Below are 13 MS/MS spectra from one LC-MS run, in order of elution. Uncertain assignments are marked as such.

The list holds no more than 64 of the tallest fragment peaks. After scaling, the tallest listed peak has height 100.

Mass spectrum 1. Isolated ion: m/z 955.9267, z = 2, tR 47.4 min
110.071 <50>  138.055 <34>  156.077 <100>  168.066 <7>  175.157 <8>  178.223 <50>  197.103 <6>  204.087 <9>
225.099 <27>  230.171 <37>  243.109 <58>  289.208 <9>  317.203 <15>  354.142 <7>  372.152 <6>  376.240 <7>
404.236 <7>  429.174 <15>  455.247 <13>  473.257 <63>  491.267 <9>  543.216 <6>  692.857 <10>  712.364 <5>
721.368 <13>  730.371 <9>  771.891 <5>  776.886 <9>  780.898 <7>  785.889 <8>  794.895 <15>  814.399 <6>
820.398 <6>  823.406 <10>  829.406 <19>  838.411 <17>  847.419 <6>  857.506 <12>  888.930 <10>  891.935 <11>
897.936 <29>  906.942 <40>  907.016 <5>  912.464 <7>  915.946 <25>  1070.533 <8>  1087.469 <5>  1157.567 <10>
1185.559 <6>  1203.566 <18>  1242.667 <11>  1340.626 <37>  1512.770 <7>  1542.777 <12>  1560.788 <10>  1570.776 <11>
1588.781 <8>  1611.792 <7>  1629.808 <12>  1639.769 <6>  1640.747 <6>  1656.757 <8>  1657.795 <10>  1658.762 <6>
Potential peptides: {"[TMT6plex]-SSS[Phospho]PRGEASSLNGESH": "confident"}
Explained intensity: 54%
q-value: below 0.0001
Order not fixed by the main ion series: P4-R5, G6-L11
Interpreted peaks: 110.071 = H immonium | 156.077 = y1 | 225.099 = y2-H2O | 230.171 = cleaved tag | 243.109 = y2 | 289.208 = a1 | 317.203 = b1 | 354.142 = y3-H2O | 372.152 = y3 | 376.240 = a2 | 404.236 = b2 | 429.174 = y4 | 473.257 = b3-H3PO4 | 543.216 = y5 | 692.857 = b12-H3PO4++ | 721.368 = b13-H3PO4++ | 785.889 = b14-H3PO4++ | 829.406 = b15-H3PO4++ | 906.942 = precursor-H3PO4++ | 1087.469 = y11 | 1340.626 = y13 | 1570.776 = b14-H3PO4 | 1657.795 = b15-H3PO4

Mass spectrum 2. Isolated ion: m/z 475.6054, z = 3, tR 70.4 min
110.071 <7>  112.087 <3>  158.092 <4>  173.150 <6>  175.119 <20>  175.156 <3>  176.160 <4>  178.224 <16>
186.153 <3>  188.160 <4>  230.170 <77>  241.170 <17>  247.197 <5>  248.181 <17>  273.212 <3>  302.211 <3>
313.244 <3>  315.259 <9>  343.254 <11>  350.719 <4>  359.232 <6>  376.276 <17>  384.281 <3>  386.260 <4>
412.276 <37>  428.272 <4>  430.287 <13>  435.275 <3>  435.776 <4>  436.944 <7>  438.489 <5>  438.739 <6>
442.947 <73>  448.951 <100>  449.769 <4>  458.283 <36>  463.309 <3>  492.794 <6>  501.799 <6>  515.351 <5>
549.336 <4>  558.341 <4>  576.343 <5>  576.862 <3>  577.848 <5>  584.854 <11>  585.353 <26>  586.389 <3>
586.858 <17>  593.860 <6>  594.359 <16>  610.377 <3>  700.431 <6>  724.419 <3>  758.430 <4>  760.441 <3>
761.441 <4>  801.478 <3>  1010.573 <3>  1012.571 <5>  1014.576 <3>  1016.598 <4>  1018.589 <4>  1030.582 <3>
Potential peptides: {"[TMT6plex]-LS[Phospho]PTNAK[TMT6plex]R": "confident"}
Explained intensity: 45%
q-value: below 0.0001
Order not fixed by the main ion series: P3-T4, A6-K7
Interpreted peaks: 112.087 = R-NH3 immonium | 158.092 = y1-NH3 | 175.119 = y1 | 230.170 = cleaved tag | 302.211 = y3++ | 315.259 = a1 | 343.254 = b1 | 350.719 = y4-NH3++ | 359.232 = y4++ | 412.276 = b2-H3PO4 | 442.947 = precursor-H3PO4+++ | 449.769 = y6-NH3++ | 458.283 = y6++ | 492.794 = y7-H3PO4++ | 515.351 = y2-NH3 | 576.862 = b7-H3PO4++ | 586.389 = y3-NH3 | 610.377 = b4-H3PO4 | 700.431 = y4-NH3 | 724.419 = b5-H3PO4 | 801.478 = y5-NH3

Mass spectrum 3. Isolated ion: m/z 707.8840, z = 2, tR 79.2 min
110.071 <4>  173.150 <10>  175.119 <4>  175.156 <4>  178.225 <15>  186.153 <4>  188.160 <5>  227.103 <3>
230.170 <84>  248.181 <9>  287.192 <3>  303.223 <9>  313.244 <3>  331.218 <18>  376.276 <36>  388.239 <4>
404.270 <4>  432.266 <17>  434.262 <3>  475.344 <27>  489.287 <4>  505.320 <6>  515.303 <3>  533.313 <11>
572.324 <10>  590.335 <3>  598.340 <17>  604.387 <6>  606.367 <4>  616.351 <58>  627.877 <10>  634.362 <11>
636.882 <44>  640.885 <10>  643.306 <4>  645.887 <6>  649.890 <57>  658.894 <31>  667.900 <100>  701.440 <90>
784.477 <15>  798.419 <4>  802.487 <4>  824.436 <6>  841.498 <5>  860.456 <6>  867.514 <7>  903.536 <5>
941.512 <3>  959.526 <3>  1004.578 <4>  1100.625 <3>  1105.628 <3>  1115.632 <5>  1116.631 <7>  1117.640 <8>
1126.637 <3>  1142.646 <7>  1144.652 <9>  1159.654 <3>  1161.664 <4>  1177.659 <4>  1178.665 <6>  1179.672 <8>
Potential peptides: {"[TMT6plex]-TTTT[Phospho]PEVK[TMT6plex]": "confident"}
Explained intensity: 47%
Order not fixed by the main ion series: none
Interpreted peaks: 230.170 = cleaved tag | 303.223 = a1 | 331.218 = b1 | 376.276 = y1 | 404.270 = a2 | 432.266 = b2 | 475.344 = y2 | 505.320 = a3 | 515.303 = b3-H2O | 533.313 = b3 | 604.387 = y3 | 616.351 = b4-H3PO4 | 658.894 = precursor-H3PO4++ | 701.440 = y4 | 784.477 = y5-H3PO4 | 941.512 = b7-H3PO4

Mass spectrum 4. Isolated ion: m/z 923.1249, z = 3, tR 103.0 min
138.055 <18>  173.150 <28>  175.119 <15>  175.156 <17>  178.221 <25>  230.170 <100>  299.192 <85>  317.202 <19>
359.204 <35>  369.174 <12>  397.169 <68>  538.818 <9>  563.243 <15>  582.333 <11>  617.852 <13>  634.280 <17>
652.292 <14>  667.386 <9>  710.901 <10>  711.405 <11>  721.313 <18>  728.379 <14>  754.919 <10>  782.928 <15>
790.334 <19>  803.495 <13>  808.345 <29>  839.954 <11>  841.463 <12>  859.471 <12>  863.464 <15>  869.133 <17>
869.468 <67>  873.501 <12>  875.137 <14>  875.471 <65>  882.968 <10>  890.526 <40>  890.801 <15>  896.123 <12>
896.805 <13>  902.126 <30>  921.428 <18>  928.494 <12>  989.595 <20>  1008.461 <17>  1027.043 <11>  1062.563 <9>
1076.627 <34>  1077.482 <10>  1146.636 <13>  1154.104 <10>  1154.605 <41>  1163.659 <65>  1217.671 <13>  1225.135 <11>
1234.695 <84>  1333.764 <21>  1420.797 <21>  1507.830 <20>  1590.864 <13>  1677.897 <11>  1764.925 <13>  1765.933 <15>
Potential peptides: {"[TMT6plex]-S[Phospho]PSASSLSSM[Oxidation]SSVASSVSSK[TMT6plex]PSR": "confident"}
Explained intensity: 59%
Order not fixed by the main ion series: P2-A4, S5-M10, S19-K20, P21-S22
Interpreted peaks: 175.119 = y1 | 230.170 = cleaved tag | 359.204 = y3 | 369.174 = a1 | 397.169 = b1 | 538.818 = y8++ | 563.243 = b3-H2O | 582.333 = y9++ | 617.852 = y10++ | 634.280 = b4-H2O | 652.292 = b4 | 667.386 = y11++ | 710.901 = y12++ | 711.405 = y12++ isotope | 721.313 = b5-H2O | 728.379 = b6-H3PO4 | 803.495 = y5 | 808.345 = b6-H2O | 841.463 = b7-H3PO4 | 873.501 = y6-NH3 | 890.526 = y6 | 921.428 = b7-H2O | 928.494 = b8-H3PO4 | 989.595 = y7 | 1008.461 = b8-H2O | 1076.627 = y8 | 1146.636 = y9-NH3 | 1163.659 = y9 | 1217.671 = y10-NH3 | 1234.695 = y10 | 1333.764 = y11 | 1420.797 = y12 | 1507.830 = y13 | 1590.864 = y14-CH4SO | 1677.897 = y15-CH4SO | 1764.925 = y16-CH4SO | 1765.933 = y16-CH4SO isotope

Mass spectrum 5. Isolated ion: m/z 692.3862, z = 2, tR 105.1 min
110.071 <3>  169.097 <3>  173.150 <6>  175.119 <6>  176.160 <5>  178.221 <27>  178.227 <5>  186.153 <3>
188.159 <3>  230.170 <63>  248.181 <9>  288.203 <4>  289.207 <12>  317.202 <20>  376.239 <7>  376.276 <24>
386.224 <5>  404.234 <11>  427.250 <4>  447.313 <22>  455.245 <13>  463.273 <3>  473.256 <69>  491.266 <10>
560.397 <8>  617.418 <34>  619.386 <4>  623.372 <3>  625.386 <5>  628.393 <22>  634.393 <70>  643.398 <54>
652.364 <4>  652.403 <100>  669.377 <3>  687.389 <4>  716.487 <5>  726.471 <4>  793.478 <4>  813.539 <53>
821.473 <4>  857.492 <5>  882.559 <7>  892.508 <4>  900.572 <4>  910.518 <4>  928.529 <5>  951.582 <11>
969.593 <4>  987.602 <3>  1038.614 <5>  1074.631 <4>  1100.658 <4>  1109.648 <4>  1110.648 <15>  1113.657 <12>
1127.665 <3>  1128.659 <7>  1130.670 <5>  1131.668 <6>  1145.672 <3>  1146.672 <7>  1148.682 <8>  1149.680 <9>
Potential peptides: {"[TMT6plex]-SSS[Phospho]PVGLAK[TMT6plex]": "fairly confident"}
Explained intensity: 47%
Order not fixed by the main ion series: none
Interpreted peaks: 230.170 = cleaved tag | 289.207 = a1 | 317.202 = b1 | 376.239 = a2 | 376.276 = y1 | 386.224 = b2-H2O | 404.234 = b2 | 447.313 = y2 | 473.256 = b3-H3PO4 | 560.397 = y3 | 617.418 = y4 | 643.398 = precursor-H3PO4++ | 669.377 = b5-H3PO4 | 716.487 = y5 | 813.539 = y6 | 882.559 = y7-H3PO4 | 910.518 = b8-H3PO4 | 969.593 = y8-H3PO4

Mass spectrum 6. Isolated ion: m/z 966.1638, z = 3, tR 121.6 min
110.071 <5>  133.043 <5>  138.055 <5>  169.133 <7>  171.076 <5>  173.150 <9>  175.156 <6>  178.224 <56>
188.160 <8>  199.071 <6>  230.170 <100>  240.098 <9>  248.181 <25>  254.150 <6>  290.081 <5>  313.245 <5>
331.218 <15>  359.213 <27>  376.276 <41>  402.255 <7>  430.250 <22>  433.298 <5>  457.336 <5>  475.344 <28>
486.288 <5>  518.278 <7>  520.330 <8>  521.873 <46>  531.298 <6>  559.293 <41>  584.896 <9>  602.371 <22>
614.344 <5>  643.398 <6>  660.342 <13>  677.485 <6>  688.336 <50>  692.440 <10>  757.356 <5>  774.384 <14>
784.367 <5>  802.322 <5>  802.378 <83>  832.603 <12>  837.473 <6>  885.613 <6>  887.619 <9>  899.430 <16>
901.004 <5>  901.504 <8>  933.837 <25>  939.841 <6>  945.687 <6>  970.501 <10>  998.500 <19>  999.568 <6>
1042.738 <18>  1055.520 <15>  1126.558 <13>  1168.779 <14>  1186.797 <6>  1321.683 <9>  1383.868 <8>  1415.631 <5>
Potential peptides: {"[TMT6plex]-EAEENPVGAC[Carbamidomethyl]ESQGS[Phospho]PLK[TMT6plex]VK[TMT6plex]": "fairly confident"}
Explained intensity: 70%
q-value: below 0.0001
Order not fixed by the main ion series: C10-E11, S12-S15
Interpreted peaks: 133.043 = C(cam) immonium | 230.170 = cleaved tag | 254.150 = int. PVG | 290.081 = int. C[Carbamidomethyl]E | 331.218 = a1 | 359.213 = b1 | 376.276 = y1 | 402.255 = a2 | 430.250 = b2 | 457.336 = y2-H2O | 475.344 = y2 | 521.873 = y5++ | 531.298 = a3 | 559.293 = b3 | 584.896 = y7-H3PO4++ | 660.342 = a4 | 688.336 = b4 | 692.440 = y9-H3PO4++ | 774.384 = a5 | 784.367 = b5-H2O | 802.378 = b5 | 832.603 = y3 | 899.430 = b6 | 901.004 = y13-H3PO4++ | 901.504 = y13-H3PO4++ isotope | 945.687 = y4 | 970.501 = a7 | 998.500 = b7 | 1042.738 = y5 | 1055.520 = b8 | 1126.558 = b9 | 1168.779 = y7-H3PO4 | 1383.868 = y9-H3PO4 | 1415.631 = b11

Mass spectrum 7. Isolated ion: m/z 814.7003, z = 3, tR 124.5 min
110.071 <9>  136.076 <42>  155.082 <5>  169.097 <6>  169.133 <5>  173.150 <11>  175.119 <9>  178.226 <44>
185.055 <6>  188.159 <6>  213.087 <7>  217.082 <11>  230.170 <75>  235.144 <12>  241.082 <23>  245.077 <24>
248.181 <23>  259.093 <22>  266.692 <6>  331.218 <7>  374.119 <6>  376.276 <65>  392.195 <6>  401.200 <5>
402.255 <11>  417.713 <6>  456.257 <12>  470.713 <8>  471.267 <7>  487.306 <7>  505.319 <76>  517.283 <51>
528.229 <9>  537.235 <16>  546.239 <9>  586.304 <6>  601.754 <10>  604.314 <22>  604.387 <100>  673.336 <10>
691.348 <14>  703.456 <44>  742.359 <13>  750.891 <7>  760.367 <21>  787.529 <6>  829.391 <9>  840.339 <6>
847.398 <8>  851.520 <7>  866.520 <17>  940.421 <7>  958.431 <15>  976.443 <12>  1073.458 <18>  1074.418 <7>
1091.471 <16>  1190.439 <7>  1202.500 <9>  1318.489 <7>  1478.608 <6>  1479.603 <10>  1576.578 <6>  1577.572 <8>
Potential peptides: {"[TMT6plex]-TADSSS[Phospho]SEDEEEYVVEK[TMT6plex]": "fairly confident", "[TMT6plex]-TADSSSS[Phospho]EDEEEYVVEK[TMT6plex]": "doubtful"}
The doubt is over which residue is modified.
Explained intensity: 69%
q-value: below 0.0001
Order not fixed by the main ion series: S6-E8, D9-E10
Interpreted peaks, taking the likeliest candidate: 136.076 = Y immonium | 217.082 = int. SE | 230.170 = cleaved tag | 241.082 = int. EE-H2O | 245.077 = int. ED | 259.093 = int. EE | 331.218 = b1 | 374.119 = int. EDE | 376.276 = y1 | 402.255 = b2 | 487.306 = y2-H2O | 505.319 = y2 | 517.283 = b3 | 586.304 = b4-H2O | 604.314 = b4 | 604.387 = y3 | 673.336 = b5-H2O | 691.348 = b5 | 703.456 = y4 | 760.367 = b6-H3PO4 | 840.339 = b6-H2O | 847.398 = b7-H3PO4 | 866.520 = y5 | 976.443 = b8-H3PO4 | 1074.418 = b8 | 1091.471 = b9-H3PO4 | 1318.489 = b10 | 1478.608 = b12-H3PO4 | 1479.603 = b12-H3PO4 isotope | 1576.578 = b12 | 1577.572 = b12 isotope

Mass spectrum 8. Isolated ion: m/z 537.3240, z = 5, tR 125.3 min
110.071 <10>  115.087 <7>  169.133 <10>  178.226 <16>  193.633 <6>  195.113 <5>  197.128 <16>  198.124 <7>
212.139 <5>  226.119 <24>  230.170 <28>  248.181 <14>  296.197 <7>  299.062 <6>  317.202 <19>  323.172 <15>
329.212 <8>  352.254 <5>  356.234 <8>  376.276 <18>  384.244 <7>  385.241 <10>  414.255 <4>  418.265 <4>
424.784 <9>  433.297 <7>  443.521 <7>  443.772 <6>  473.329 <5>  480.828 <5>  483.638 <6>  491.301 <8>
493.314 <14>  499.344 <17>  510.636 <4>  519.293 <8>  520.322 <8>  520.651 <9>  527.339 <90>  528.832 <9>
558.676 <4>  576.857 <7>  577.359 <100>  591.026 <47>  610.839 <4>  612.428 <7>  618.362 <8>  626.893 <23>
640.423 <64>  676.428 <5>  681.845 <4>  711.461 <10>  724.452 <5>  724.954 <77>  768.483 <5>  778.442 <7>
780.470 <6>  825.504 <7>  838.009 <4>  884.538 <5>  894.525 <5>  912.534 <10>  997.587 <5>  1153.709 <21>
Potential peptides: {"[TMT6plex]-SPLLAGGSPPQPVVPAHK[TMT6plex]DK[TMT6plex]": "confident"}
Explained intensity: 84%
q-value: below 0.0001
Order not fixed by the main ion series: P10-Q11
Interpreted peaks: 110.071 = H immonium | 169.133 = int. PV-CO | 195.113 = int. PP | 197.128 = int. PV | 198.124 = int. PQ-CO | 226.119 = int. PQ | 230.170 = cleaved tag | 296.197 = int. PVV | 317.202 = b1 | 323.172 = int. PPQ | 329.212 = y4+++ | 376.276 = y1 | 385.241 = y6+++ | 414.255 = b2 | 418.265 = y7+++ | 424.784 = y3++ | 483.638 = y9+++ | 491.301 = y2 | 493.314 = y4++ | 499.344 = a3 | 519.293 = int. PPQPV | 520.322 = y5-NH3++ | 527.339 = b3 | 528.832 = y5++ | 558.676 = y11+++ | 577.359 = y6++ | 591.026 = y12+++ | 612.428 = a4 | 618.362 = int. PPQPVV | 626.893 = y7++ | 640.423 = b4 | 676.428 = y8++ | 711.461 = b5 | 724.954 = y9++ | 768.483 = b6 | 778.442 = int. PAHK[TMT6plex]D | 780.470 = y10-NH3++ | 825.504 = b7 | 884.538 = a8 | 894.525 = b8-H2O | 912.534 = b8 | 1153.709 = y6

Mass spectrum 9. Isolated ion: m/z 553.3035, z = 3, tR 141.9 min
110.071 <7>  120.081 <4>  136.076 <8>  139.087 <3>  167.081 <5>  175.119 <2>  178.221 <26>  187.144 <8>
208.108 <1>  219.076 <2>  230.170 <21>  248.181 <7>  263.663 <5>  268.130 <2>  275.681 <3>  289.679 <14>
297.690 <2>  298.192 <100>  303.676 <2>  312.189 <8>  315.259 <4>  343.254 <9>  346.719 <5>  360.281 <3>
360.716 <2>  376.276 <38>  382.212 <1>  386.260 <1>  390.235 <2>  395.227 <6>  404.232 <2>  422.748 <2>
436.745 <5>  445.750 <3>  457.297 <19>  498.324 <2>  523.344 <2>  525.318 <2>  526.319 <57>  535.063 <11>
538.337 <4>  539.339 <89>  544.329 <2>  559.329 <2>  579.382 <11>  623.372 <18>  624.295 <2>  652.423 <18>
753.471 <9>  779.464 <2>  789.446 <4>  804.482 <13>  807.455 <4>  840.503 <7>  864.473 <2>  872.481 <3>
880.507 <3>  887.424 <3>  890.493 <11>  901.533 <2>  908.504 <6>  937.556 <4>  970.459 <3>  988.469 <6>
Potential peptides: {"[TMT6plex]-LNS[Phospho]PPSTIYK[TMT6plex]": "confident"}
Explained intensity: 51%
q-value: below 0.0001
Order not fixed by the main ion series: none
Interpreted peaks: 136.076 = Y immonium | 230.170 = cleaved tag | 315.259 = a1 | 343.254 = b1 | 376.276 = y1 | 457.297 = b2 | 526.319 = b3-H3PO4 | 539.339 = y2 | 623.372 = b4-H3PO4 | 624.295 = b3 | 652.423 = y3 | 753.471 = y4 | 807.455 = b6-H3PO4 | 840.503 = y5 | 887.424 = b6-H2O | 908.504 = b7-H3PO4 | 937.556 = y6 | 988.469 = b7-H2O

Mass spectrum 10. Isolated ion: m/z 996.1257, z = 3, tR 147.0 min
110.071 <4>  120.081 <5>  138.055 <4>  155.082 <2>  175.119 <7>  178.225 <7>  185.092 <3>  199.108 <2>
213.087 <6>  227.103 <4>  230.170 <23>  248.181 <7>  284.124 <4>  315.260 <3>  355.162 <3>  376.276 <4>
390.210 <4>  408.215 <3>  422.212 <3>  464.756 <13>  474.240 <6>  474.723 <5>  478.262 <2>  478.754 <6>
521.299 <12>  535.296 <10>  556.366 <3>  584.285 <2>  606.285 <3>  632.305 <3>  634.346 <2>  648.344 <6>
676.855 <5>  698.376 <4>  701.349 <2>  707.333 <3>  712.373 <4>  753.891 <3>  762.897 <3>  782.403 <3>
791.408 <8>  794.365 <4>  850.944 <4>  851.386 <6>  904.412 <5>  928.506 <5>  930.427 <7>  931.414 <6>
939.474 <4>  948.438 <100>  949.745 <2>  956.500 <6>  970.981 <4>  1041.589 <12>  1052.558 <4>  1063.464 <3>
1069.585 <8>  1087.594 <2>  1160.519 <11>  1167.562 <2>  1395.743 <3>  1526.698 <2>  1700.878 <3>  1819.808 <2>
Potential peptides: {"[TMT6plex]-EDSRGS[Phospho]LIPEGATGFPDPGSTSENTR": "tentative", "[TMT6plex]-EDS[Phospho]RGSLIPEGATGFPDPGSTSENTR": "doubtful"}
The doubt is over which residue is modified.
Interpreted peaks, taking the likeliest candidate: 120.081 = F immonium | 155.082 = int. PG | 175.119 = y1 | 185.092 = int. PD-CO | 199.108 = int. PE-CO | 213.087 = int. PD | 227.103 = int. PE | 230.170 = cleaved tag | 284.124 = int. PEG | 355.162 = int. PEGA | 390.210 = y3 | 422.212 = b6-H3PO4++ | 474.240 = b2 | 474.723 = y9++ | 478.754 = b7-H3PO4++ | 535.296 = b8-H3PO4++ | 584.285 = b8++ | 606.285 = y5 | 648.344 = b10-H3PO4++ | 676.855 = b11-H3PO4++ | 707.333 = y6 | 712.373 = b12-H3PO4++ | 762.897 = b13-H3PO4++ | 791.408 = b14-H3PO4++ | 794.365 = y7 | 851.386 = y8 | 930.427 = y9-H2O | 931.414 = y9-NH3 | 948.438 = y9 | 956.500 = b7-H3PO4 | 970.981 = b17-H3PO4++ | 1063.464 = y10 | 1069.585 = b8-H3PO4 | 1160.519 = y11 | 1167.562 = b8 | 1819.808 = y18

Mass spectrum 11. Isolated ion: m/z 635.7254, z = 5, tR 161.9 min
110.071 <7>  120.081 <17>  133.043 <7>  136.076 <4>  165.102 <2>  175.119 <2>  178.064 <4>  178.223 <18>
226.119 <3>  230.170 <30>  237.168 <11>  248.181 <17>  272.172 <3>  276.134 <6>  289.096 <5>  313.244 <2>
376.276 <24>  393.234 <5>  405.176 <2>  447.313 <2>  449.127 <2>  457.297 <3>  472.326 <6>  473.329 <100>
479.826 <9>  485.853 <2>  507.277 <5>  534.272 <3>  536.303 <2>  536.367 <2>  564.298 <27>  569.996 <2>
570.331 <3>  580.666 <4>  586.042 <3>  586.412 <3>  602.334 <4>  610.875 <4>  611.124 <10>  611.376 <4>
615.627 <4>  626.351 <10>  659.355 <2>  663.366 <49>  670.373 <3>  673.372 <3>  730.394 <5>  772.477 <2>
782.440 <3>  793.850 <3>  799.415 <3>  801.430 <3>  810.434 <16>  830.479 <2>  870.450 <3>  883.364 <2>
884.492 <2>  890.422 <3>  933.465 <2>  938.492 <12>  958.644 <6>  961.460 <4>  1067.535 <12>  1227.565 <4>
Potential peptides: {"[TMT6plex]-YNGVFQEC[Carbamidomethyl]C[Carbamidomethyl]QAEDK[TMT6plex]GAC[Carbamidomethyl]LLPK[TMT6plex]": "confident"}
Explained intensity: 67%
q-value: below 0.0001
Order not fixed by the main ion series: C9-Q10, A11-L18
Interpreted peaks: 120.081 = F immonium | 133.043 = C(cam) immonium | 136.076 = Y immonium | 230.170 = cleaved tag | 237.168 = y2++ | 276.134 = int. FQ | 289.096 = int. C[Carbamidomethyl]Q | 376.276 = y1 | 393.234 = b1 | 405.176 = int. FQE | 449.127 = int. C[Carbamidomethyl]C[Carbamidomethyl]Q | 473.329 = y2 | 507.277 = b2 | 536.303 = a3 | 564.298 = b3 | 586.412 = y3 | 602.334 = int. EDK[TMT6plex] | 659.355 = int. EDK[TMT6plex]G | 663.366 = b4 | 673.372 = int. AEDK[TMT6plex] | 782.440 = a5 | 810.434 = b5 | 830.479 = y11++ | 938.492 = b6 | 1067.535 = b7 | 1227.565 = b8

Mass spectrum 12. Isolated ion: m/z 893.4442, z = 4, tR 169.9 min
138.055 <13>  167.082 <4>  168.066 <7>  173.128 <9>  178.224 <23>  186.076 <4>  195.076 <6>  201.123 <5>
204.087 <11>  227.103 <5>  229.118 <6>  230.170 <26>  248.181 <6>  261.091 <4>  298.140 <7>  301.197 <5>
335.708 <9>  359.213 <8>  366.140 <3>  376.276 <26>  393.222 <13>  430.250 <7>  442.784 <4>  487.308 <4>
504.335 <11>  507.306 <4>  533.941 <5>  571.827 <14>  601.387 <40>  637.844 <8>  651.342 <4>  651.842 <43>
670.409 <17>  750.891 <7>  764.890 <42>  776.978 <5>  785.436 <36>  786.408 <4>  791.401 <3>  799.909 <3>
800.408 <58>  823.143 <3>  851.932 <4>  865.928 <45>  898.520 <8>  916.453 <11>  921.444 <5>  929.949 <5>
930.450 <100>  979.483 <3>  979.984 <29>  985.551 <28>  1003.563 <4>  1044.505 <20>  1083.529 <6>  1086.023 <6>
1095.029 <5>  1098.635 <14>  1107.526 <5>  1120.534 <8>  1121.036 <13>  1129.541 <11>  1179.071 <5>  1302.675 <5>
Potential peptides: {"[TMT6plex]-EAPK[TMT6plex]EEC[Carbamidomethyl]PEAMEVETSVISIDS[Phospho]PQK[TMT6plex]": "confident"}
Explained intensity: 80%
Order not fixed by the main ion series: P3-K4, P8-E9, S16-I18, S19-S22
Interpreted peaks: 173.128 = int. IS-CO | 201.123 = int. IS | 227.103 = int. PE | 229.118 = int. EV | 230.170 = cleaved tag | 261.091 = int. ME | 298.140 = int. PEA | 301.197 = y3++ | 335.708 = y4-H3PO4++ | 359.213 = b1 | 376.276 = y1 | 393.222 = y5-H3PO4++ | 430.250 = b2 | 442.784 = b4++ | 487.308 = y2-NH3 | 504.335 = y2 | 507.306 = b5++ | 571.827 = b6++ | 601.387 = y3 | 651.842 = b7++ | 670.409 = y4-H3PO4 | 764.890 = b9++ | 785.436 = y5-H3PO4 | 791.401 = b10-H2O++ | 800.408 = b10++ | 865.928 = b11++ | 898.520 = y6-H3PO4 | 921.444 = b12-H2O++ | 930.450 = b12++ | 979.984 = b13++ | 985.551 = y7-H3PO4 | 1044.505 = b14++ | 1083.529 = y7 | 1086.023 = b15-H2O++ | 1095.029 = b15++ | 1098.635 = y8-H3PO4 | 1129.541 = b16-H2O++ | 1179.071 = b17-H2O++ | 1302.675 = b7

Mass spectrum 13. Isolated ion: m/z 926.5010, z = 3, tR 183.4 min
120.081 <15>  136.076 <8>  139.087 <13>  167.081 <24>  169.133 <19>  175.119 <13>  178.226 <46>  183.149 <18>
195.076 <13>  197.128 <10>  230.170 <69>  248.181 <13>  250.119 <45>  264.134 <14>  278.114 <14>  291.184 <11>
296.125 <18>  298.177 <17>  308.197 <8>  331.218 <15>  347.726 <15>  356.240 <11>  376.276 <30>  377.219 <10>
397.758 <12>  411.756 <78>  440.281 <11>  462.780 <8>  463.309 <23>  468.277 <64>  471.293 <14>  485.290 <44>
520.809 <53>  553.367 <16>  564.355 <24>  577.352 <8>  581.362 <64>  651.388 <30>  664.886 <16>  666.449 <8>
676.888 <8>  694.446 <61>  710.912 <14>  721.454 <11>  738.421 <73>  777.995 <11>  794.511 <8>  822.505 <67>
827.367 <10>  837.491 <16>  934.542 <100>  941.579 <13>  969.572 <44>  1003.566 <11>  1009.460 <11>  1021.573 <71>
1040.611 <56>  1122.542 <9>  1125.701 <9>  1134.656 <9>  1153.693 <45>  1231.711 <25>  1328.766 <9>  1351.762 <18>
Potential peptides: {"[TMT6plex]-THLLQFALES[Phospho]PPISPVSSTSK[TMT6plex]": "confident"}
Explained intensity: 78%
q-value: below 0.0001
Order not fixed by the main ion series: E9-S10
Interpreted peaks: 120.081 = F immonium | 169.133 = int. PV-CO | 197.128 = int. PV | 230.170 = cleaved tag | 291.184 = b3++ | 298.177 = int. PIS | 308.197 = int. PPI | 331.218 = b1 | 347.726 = b4++ | 376.276 = y1 | 411.756 = b5++ | 440.281 = a2 | 463.309 = y2 | 468.277 = b2 | 485.290 = b6++ | 520.809 = b7++ | 553.367 = a3 | 564.355 = y3 | 577.352 = b8++ | 581.362 = b3 | 651.388 = y4 | 664.886 = y11++ | 666.449 = a4 | 694.446 = b4 | 738.421 = y5 | 794.511 = a5 | 822.505 = b5 | 837.491 = y6 | 934.542 = y7 | 941.579 = a6 | 969.572 = b6 | 1003.566 = y8-H2O | 1021.573 = y8 | 1040.611 = b7 | 1125.701 = a8 | 1134.656 = y9 | 1153.693 = b8 | 1231.711 = y10 | 1328.766 = y11 | 1351.762 = b10-H3PO4

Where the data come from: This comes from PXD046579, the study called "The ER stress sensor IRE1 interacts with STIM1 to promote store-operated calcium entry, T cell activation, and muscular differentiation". The sample was prepared from Mus musculus. Sample conditions: strain: mouse embryonic fibroblasts; material: cells; medium: 25 mM glucose medium; extract: Fe-NTA phosphopeptide enrichment; mixed genotypes: IRE1 knockout and IRE1 knockout with IRE1-HA re-expression. Enzyme: trypsin. Spectra from Orbitrap Fusion Lumos, fragmentation method HCD.